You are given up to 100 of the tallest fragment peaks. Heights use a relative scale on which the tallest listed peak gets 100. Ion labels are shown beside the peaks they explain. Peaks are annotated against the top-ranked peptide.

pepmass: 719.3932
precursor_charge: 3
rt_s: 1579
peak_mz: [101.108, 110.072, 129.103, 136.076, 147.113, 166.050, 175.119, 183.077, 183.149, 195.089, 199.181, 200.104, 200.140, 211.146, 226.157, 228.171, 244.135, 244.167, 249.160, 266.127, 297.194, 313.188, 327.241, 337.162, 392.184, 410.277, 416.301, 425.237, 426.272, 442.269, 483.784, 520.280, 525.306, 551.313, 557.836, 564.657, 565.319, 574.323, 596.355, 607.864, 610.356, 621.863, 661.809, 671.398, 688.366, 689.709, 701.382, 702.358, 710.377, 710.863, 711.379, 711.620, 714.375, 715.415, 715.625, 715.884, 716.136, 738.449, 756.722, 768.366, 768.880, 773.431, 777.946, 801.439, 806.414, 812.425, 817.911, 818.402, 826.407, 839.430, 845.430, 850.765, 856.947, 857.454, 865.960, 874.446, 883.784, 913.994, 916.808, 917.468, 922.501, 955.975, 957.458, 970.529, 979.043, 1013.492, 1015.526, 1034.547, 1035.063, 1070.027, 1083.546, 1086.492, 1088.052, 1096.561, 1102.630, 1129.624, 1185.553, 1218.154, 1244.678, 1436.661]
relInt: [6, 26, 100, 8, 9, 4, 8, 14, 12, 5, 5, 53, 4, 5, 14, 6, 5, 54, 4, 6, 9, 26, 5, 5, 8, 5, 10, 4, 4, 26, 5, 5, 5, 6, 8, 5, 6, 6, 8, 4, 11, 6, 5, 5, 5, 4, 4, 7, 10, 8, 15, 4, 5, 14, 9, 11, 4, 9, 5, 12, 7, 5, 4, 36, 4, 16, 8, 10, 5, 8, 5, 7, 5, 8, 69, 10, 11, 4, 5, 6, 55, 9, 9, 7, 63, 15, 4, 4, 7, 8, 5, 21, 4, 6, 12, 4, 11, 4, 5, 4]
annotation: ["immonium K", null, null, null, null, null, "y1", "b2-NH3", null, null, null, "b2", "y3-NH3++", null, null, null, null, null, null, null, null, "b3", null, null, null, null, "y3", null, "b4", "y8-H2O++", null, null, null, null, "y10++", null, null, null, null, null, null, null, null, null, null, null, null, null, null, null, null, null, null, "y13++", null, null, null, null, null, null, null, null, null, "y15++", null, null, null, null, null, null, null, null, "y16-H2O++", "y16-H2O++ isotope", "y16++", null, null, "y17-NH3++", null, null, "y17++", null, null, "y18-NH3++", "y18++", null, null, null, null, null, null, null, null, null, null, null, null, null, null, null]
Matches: {"AQLIEGDVTDRGLSLGDKIR": "probable"}
Modifications: none | Theoretical neutral mass: 2155.1597 Da | Precursor error: -0.9 ppm | Matched intensity: 37% | Cleavages seen: 8 of 19 | Protein: Predicted transcriptional regulator with C-terminal CBS domains (SAMN02745219_02273, A0A1M6ICU8) | Residues: 60-79 | Observed mass: 2155.158 Da | Residues the ladder does not order: A1-Q2, G6-D7, V8-D10, R11-D17, K18-I19
Probable co-eluting peptide: KVVDPAKIDYLVVNHVEMDHSGSVPK (4+, m/z 719.88): y1 = 147.113, b2 = 228.171, y2 = 244.167, b3 = 327.241, y6 = 574.323, b6 = 610.356, y7 = 711.379, b7 = 738.449, y8 = 826.407, y10 = 1086.492, b10 = 1129.624, y13 = 1436.661

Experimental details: The biological source of the sample is Desulfofundulus sp. TPOSR. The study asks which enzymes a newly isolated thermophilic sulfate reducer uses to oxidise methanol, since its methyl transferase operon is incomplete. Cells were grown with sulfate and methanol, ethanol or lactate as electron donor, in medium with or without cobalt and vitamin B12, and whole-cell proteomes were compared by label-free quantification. Sample details: strain: TPOSR (DSM 110707); genome: GCF_011393055.1; material: cells; treatment: lactate (20 mM) as electron donor; time: mid-exponential phase. Protease used: trypsin. Instrument and fragmentation method: Orbitrap Exploris 480, HCD.